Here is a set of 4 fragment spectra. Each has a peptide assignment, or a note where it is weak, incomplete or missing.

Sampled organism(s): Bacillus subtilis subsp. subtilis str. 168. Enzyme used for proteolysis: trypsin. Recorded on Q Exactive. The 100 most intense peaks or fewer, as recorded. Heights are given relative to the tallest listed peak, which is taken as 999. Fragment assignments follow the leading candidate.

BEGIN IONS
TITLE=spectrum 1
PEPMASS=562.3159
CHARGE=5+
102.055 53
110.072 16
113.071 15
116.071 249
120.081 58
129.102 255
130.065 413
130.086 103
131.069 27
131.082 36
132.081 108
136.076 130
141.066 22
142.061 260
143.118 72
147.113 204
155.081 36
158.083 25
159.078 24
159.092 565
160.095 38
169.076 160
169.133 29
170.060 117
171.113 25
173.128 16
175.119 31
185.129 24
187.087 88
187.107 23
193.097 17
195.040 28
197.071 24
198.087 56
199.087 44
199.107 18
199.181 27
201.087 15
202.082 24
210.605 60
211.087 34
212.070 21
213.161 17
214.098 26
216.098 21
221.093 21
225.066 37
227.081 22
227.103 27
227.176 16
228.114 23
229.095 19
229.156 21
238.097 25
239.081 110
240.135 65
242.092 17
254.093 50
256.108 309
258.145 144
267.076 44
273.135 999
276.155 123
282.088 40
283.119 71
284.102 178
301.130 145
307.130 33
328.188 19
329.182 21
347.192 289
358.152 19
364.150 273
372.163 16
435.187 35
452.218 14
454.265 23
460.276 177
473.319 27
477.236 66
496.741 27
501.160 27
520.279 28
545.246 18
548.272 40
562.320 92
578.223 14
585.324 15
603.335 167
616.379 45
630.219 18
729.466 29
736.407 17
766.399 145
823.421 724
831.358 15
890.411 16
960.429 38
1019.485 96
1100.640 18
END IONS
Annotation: 147.113 -> y1 +K, 473.319 -> y4 +AVR, 616.379 -> y5 +E[+14.0157], 729.466 -> y6 +I, 1100.640 -> y9 +EEL, 736.407 -> y12++ +ENK, 159.078 -> b2 +AS, 216.098 -> b3 +G, 329.182 -> b4 +L, 129.102 -> y1-H2O, 130.086 -> y1-NH3, 141.066 -> b2-H2O, 198.087 -> b3-H2O, 131.082 -> a2, 562.320 -> p^5, 102.055 -> immonium E
Proposed peptide: ASGLLSGPEVKPVTENKEELIE[+14.0157]AVRK (doubtful, 35%)
Precursor neutral mass: 2806.543 Da

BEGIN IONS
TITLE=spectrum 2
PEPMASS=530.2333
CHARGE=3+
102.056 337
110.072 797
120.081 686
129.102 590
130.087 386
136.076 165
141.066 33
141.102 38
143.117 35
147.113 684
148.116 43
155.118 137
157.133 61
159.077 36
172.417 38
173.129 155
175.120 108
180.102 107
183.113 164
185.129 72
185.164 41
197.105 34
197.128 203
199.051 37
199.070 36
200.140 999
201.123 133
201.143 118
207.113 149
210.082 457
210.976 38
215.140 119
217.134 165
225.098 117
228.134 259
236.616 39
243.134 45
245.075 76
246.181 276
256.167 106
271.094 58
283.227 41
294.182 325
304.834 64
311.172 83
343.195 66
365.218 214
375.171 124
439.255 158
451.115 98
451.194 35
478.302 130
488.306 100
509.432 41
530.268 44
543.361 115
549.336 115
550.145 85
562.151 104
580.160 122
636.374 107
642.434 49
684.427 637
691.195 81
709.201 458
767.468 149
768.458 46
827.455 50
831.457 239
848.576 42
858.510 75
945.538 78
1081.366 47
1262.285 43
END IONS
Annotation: 147.113 -> y1 +K, 294.182 -> y2 +F, 365.218 -> y3 +A, 183.113 -> y3++, 478.302 -> y4 +L, 549.336 -> y5 +A, 636.374 -> y6 +S, 225.098 -> b2 +HS, 451.115 -> b4 +SD[+23.9581], 580.160 -> b5 +E, 709.201 -> b6 +E, 129.102 -> y1-H2O, 130.087 -> y1-NH3, 562.151 -> b5-H2O, 691.195 -> b6-H2O, 197.105 -> a2, 256.167 -> internal ALA, 102.056 -> immonium E, 110.072 -> immonium H, 120.081 -> immonium F, 148.116 -> y1 isotope
Proposed peptide: HSSDEEPFSALAFK, carrying an aluminium ion in place of three protons (+23.958 Da) at an undetermined site (fairly confident, 90%)
Protein match: Elongation factor G (fusA, P80868); Precursor neutral mass: 1587.678 Da

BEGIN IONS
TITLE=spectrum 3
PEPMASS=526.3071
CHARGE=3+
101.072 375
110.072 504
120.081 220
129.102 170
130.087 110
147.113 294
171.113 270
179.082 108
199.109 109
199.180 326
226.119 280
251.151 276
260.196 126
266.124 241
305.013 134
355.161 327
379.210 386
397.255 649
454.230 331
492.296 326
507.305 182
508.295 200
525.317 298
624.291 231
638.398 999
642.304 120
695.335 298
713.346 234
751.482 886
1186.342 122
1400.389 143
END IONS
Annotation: 147.113 -> y1 +K, 260.196 -> y2 +L, 397.255 -> y3 +H, 638.398 -> y5 +LQ, 751.482 -> y6 +I, 199.109 -> b2 +TP, 642.304 -> b6, 713.346 -> b7 +A, 129.102 -> y1-H2O, 130.087 -> y1-NH3, 507.305 -> y4-H2O, 695.335 -> b7-H2O, 171.113 -> a2, 226.119 -> internal PQ, 251.151 -> internal HL, 266.124 -> internal QH, 355.161 -> internal PQE, 379.210 -> internal LQH, 454.230 -> internal PQEV, 492.296 -> internal ILQH, 101.072 -> immonium Q, 110.072 -> immonium H
Proposed peptide: TPQEVSAIILQHLK (confident, 99%)
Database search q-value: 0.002; Protein match: Chaperone protein DnaK (dnaK, P17820); Precursor neutral mass: 1575.899 Da

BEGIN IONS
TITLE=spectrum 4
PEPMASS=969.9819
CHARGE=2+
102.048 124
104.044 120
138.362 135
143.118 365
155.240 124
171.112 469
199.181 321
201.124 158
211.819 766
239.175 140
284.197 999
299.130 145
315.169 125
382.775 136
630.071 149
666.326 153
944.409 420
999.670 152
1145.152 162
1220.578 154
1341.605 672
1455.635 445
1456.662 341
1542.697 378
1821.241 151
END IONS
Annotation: 666.326 -> y5, 944.409 -> y7 +YD, 1341.605 -> y11, 1455.635 -> y13 +GG, 171.112 -> b2 +GI, 284.197 -> b3 +I, 143.118 -> a2, 201.124 -> internal LS
Proposed peptide: GIILSGGPNSVYDE[+14.0157]NSFR (doubtful, 35%)
Precursor neutral mass: 1937.949 Da